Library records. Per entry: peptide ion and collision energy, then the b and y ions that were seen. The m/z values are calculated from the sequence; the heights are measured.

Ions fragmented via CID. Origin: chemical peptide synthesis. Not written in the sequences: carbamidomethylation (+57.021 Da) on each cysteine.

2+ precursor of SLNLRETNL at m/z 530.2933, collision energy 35
201.12   23 b2
246.14   26 y2
315.17   12 b3
347.19   9 y3
357.20   1 b6(2+)
373.21   1 y6(2+)
407.72   6 b7(2+)
428.25   11 b4
430.24   36 y7(2+)
464.75   92 b8(2+)
476.24   13 y4
486.78   4 y8(2+)
584.35   25 b5
632.34   36 y5
713.39   17 b6
745.42   23 y6
814.44   66 b7
859.46   100 y7
928.48   21 b8
972.55   1 y8

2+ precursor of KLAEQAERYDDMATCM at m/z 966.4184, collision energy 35
310.09   10 y2
313.22   7 b3
411.14   15 y3
442.27   11 b4
482.17   6 y4
570.32   4 b5
613.21   14 y5
641.36   3 b6
646.24   1 y10(2+)
660.31   9 b11(2+)
725.84   23 b12(2+)
728.24   11 y6
761.35   19 b13(2+)
770.40   16 b7
810.31   69 y13(2+)
811.88   79 b14(2+)
845.83   5 y14(2+)
891.89   100 b15(2+)
902.37   90 y15(2+)
926.51   67 b8
1006.33   2 y8
1089.57   8 b9
1162.43   17 y9
1204.60   42 b10
1291.48   12 y10
1319.62   54 b11
1362.51   7 y11
1450.66   22 b12
1490.57   7 y12
1521.70   33 b13
1619.61   11 y13
1622.75   10 b14
1690.65   23 y14
1803.73   9 y15

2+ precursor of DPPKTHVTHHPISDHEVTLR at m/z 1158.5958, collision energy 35
389.25   1 y3
488.32   1 y4
539.28   1 b5
617.36   1 y5
754.42   13 y6
771.39   1 y13(2+)
775.41   1 b7
869.45   1 y7
889.46   1 y15(2+)
939.98   1 y16(2+)
956.48   1 y8
964.47   1 b17(2+)
1004.03   8 y17(2+)
1013.52   1 b9
1052.56   10 y18(2+)
1069.56   1 y9
1071.54   1 b19(2+)
1101.08   100 y19(2+)
1150.58   1 b10
1166.62   5 y10
1247.63   1 b11
1303.68   3 y11
1360.71   1 b12
1440.73   1 y12
1447.74   4 b13
1541.78   2 y13
1562.77   3 b14
1640.85   1 y14
1777.91   1 y15
1828.87   1 b16
1878.96   1 y16
1927.94   1 b17

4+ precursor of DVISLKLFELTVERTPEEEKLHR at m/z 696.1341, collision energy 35
213.13   1 y3(2+)
215.10   6 b2
228.14   1 y5(3+)
271.15   1 y6(3+)
277.18   3 y4(2+)
312.18   6 y2
314.17   2 y7(3+)
328.19   4 b3
341.70   10 y5(2+)
346.52   1 y8(3+)
380.20   1 y9(3+)
385.24   1 b7(2+)
406.22   5 y6(2+)
415.22   4 b4
425.26   15 y3
432.23   7 y10(3+)
470.75   1 y7(2+)
475.25   1 y11(3+)
508.27   8 y12(3+)
519.27   6 y8(2+)
523.30   2 b9(2+)
528.30   3 b5
541.95   11 y13(3+)
548.65   1 b14(3+)
553.36   9 y4
579.65   14 y14(3+)
579.84   14 b10(2+)
582.33   1 b15(3+)
614.68   14 b16(3+)
622.66   8 y15(3+)
630.37   12 b11(2+)
647.85   7 y10(2+)
656.40   4 b6
657.70   11 b17(3+)
671.68   13 y16(3+)
682.40   9 y5
700.71   2 b18(3+)
712.37   30 y11(2+)
743.73   3 b19(3+)
744.42   5 b13(2+)
752.08   49 y18(3+)
761.90   52 y12(2+)
769.48   7 b7
786.42   5 b20(3+)
811.44   6 y6
812.43   100 y13(2+)
822.47   16 b14(2+)
824.12   5 b21(3+)
868.97   33 y14(2+)
869.81   38 b22(3+)
873.00   4 b15(2+)
916.55   5 b8
921.52   4 b16(2+)
933.49   23 y15(2+)
940.48   2 y7
986.04   15 b17(2+)
1007.02   39 y16(2+)
1037.54   5 y8
1045.59   14 b9
1050.56   17 b18(2+)
1063.57   35 y17(2+)
1115.09   9 b19(2+)
1127.61   5 y18(2+)
1138.59   1 y9
1158.68   3 b10
1179.13   1 b20(2+)
1227.67   1 y20(2+)
1235.68   1 b21(2+)
1259.72   1 b11
1284.21   1 y21(2+)
1294.69   1 y10
1304.21   1 b22(2+)
1333.75   1 y22(2+)
1358.79   1 b12
1487.84   1 b13
1643.94   1 b14
1744.98   1 b15

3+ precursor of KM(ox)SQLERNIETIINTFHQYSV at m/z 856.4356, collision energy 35
246.12   4 b4(2+)
276.14   4 b2
317.15   5 y5(2+)
363.17   3 b3
367.18   7 b6(2+)
368.18   4 y3
441.21   11 y7(2+)
445.23   8 b7(2+)
491.23   11 b4
496.24   19 y4
498.23   14 y8(2+)
502.25   7 b8(2+)
604.31   12 b5
611.32   19 y10(2+)
623.32   37 b10(2+)
633.30   32 y5
661.84   18 y11(2+)
673.84   26 b11(2+)
726.36   39 y12(2+)
730.38   79 b12(2+)
733.35   18 b6
780.37   45 y6
782.90   68 y13(2+)
786.92   100 b13(2+)
839.93   27 y14(2+)
843.95   76 b14(2+)
881.42   27 y7
889.46   11 b7
894.47   19 b15(2+)
917.98   21 y15(2+)
968.00   40 b16(2+)
982.50   23 y16(2+)
995.46   74 y8
1003.50   17 b8
1036.53   78 b17(2+)
1100.56   44 b18(2+)
1108.54   56 y9
1146.58   40 y19(2+)
1182.09   80 b19(2+)
1220.10   57 y20(2+)
1221.63   28 y10
1225.61   28 b20(2+)
1245.63   6 b10
1322.67   13 y11
1346.67   3 b11
1451.72   11 y12
1459.76   2 b12
1564.80   2 y13
1572.84   2 b13
1787.93   1 b15

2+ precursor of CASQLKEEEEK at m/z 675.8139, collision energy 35
232.08   56 b2
276.16   39 y2
319.11   24 b3
405.20   16 y3
447.17   15 b4
452.73   6 y7(2+)
516.76   21 y8(2+)
534.24   33 y4
538.24   5 b9(2+)
560.25   38 b5
560.28   38 y9(2+)
595.80   66 y10(2+)
663.28   32 y5
688.34   8 b6
791.38   48 y6
817.39   24 b7
904.46   68 y7
946.43   62 b8
1032.52   15 y8
1075.47   100 b9
1119.55   47 y9
1204.52   9 b10

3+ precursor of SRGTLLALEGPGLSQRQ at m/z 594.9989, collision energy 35
216.12   1 y3(2+)
244.14   1 b2
258.15   1 b5(2+)
259.64   1 y4(2+)
301.16   1 b3
303.18   13 y2
316.18   1 y5(2+)
350.21   6 b7(2+)
393.22   100 y7(2+)
402.21   1 b4
406.75   28 b8(2+)
421.73   73 y8(2+)
431.24   28 y3
471.27   49 b9(2+)
486.25   24 y9(2+)
499.79   90 b10(2+)
515.29   3 b5
518.27   82 y4
542.79   9 y10(2+)
548.31   8 b11(2+)
576.82   40 b12(2+)
578.31   9 y11(2+)
628.38   10 b6
631.35   18 y5
633.36   98 b13(2+)
676.88   34 b14(2+)
688.37   7 y6
691.39   1 y13(2+)
699.41   27 b7
740.91   44 b15(2+)
741.92   6 y14(2+)
770.43   5 y15(2+)
785.43   55 y7
812.50   17 b8
818.96   78 b16(2+)
842.45   41 y8
848.48   1 y16(2+)
941.54   42 b9
971.49   11 y9
998.56   46 b10
1084.57   1 y10
1152.64   2 b12
1265.72   1 b13

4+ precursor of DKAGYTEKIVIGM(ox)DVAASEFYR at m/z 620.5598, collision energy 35
175.12   2 y1
243.13   3 y3(2+)
244.13   5 b2
268.13   2 b5(2+)
298.48   3 b8(3+)
307.65   1 y4(2+)
315.17   2 b3
336.18   1 b9(3+)
338.18   6 y2
351.17   4 y5(2+)
369.20   3 b10(3+)
372.19   4 b4
383.17   3 b7(2+)
386.68   6 y6(2+)
422.20   7 y7(2+)
447.22   4 b8(2+)
485.25   20 y3
513.26   21 b14(3+)
529.25   14 y9(2+)
535.25   20 b5
546.28   56 b15(3+)
553.30   100 b10(2+)
572.30   13 y15(3+)
593.64   46 b17(3+)
609.84   26 b11(2+)
614.29   8 y4
615.31   1 y16(3+)
622.65   1 b18(3+)
631.28   7 y11(2+)
636.30   7 b6
638.35   7 b12(2+)
665.66   25 b19(3+)
687.82   13 y12(2+)
701.33   30 y5
703.35   8 y18(3+)
711.87   11 b13(2+)
714.69   5 b20(3+)
737.36   19 y13(2+)
765.34   9 b7
769.38   98 b14(2+)
772.36   36 y6
793.90   11 y14(2+)
818.92   26 b15(2+)
843.40   51 y7
854.43   40 b16(2+)
857.95   5 y15(2+)
889.95   22 b17(2+)
893.44   2 b8
922.47   2 y16(2+)
933.47   4 b18(2+)
942.47   2 y8
997.99   3 b19(2+)
1006.52   1 b9
1054.52   1 y18(2+)
1057.49   1 y9
1071.52   2 b20(2+)
1105.59   1 b10
1118.55   1 y20(2+)
1182.60   1 y21(2+)
1204.53   1 y10
1218.67   1 b11
1261.55   1 y11
1275.69   1 b12

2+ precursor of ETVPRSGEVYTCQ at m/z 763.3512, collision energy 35
231.10   1 b2
307.11   23 y2
330.17   2 b3
364.19   1 b7(2+)
408.15   29 y3
427.22   1 b4
478.25   1 b9(2+)
550.25   1 y9(2+)
559.78   1 b10(2+)
571.22   50 y4
583.32   5 b5
598.77   100 y10(2+)
610.30   2 b11(2+)
648.31   23 y11(2+)
670.29   17 y5
670.35   17 b6
690.32   9 b12(2+)
698.83   1 y12(2+)
727.37   3 b7
799.33   2 y6
856.35   19 y7
856.42   19 b8
943.38   5 y8
955.48   63 b9
1099.48   2 y9
1118.55   53 b10
1196.54   42 y10
1219.60   31 b11
1295.60   2 y11
1379.63   18 b12
1396.65   1 y12

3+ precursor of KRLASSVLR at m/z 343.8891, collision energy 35
143.11   1 b2(2+)
144.61   1 y2(2+)
175.12   27 y1
194.14   9 y3(2+)
199.65   1 b3(2+)
235.17   6 b4(2+)
237.66   13 y4(2+)
278.68   5 b5(2+)
281.17   13 y5(2+)
285.20   1 b2
288.20   100 y2
316.69   1 y6(2+)
322.20   10 b6(2+)
371.73   5 b7(2+)
373.23   1 y7(2+)
387.27   49 y3
398.29   2 b3
428.27   5 b8(2+)
451.28   20 y8(2+)
469.32   15 b4
474.30   42 y4
556.36   2 b5
561.34   17 y5
632.37   1 y6
643.39   1 b6
742.46   1 b7
745.46   1 y7

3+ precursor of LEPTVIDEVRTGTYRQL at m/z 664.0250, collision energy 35
243.13   5 b2
260.16   1 y2
290.17   1 y4(2+)
340.19   1 b3
369.20   1 y6(2+)
416.26   1 y3
441.23   1 b4
540.30   1 b5
547.31   2 y9(2+)
579.32   1 y4
611.83   2 y10(2+)
627.34   1 b11(2+)
653.39   1 b6
655.85   1 b12(2+)
669.34   1 y11(2+)
680.37   1 y5
706.38   1 b13(2+)
725.89   4 y12(2+)
737.39   1 y6
768.41   1 b7
775.42   3 y13(2+)
787.91   1 b14(2+)
825.94   2 y14(2+)
838.44   1 y7
865.96   5 b15(2+)
874.47   100 y15(2+)
897.46   1 b8
929.99   2 b16(2+)
938.99   1 y16(2+)
994.54   1 y8
996.52   1 b9
1093.61   1 y9
1152.63   1 b10
1222.65   1 y10
1253.67   1 b11

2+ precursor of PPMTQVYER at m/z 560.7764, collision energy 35
175.12   6 y1
195.11   1 b2
304.16   2 y2
326.15   3 b3
347.68   1 y5(2+)
398.20   1 y6(2+)
427.20   3 b4
463.72   2 y7(2+)
467.22   10 y3
512.25   100 y8(2+)
555.26   2 b5
566.29   9 y4
654.33   5 b6
694.35   11 y5
795.40   33 y6
817.39   4 b7
926.44   20 y7
946.43   11 b8
1023.49   33 y8

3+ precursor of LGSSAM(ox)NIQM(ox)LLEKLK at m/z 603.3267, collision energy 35
171.11   1 b2
258.14   3 b3
259.17   1 y4(2+)
260.20   7 y2
315.71   1 y5(2+)
345.18   1 b4
372.25   1 y6(2+)
388.29   4 y3
416.21   2 b5
445.77   2 y7(2+)
509.80   2 y8(2+)
517.33   6 y4
566.34   10 y9(2+)
623.37   2 y10(2+)
630.42   4 y5
677.29   7 b7
696.88   14 y11(2+)
732.40   30 y12(2+)
743.50   2 y6
775.92   40 y13(2+)
790.38   3 b8
819.43   100 y14(2+)
831.43   5 b15(2+)
847.94   96 y15(2+)
890.54   1 y7
1018.60   1 y8
1065.47   1 b10
1178.55   1 b11
1291.64   1 b12
1420.68   1 b13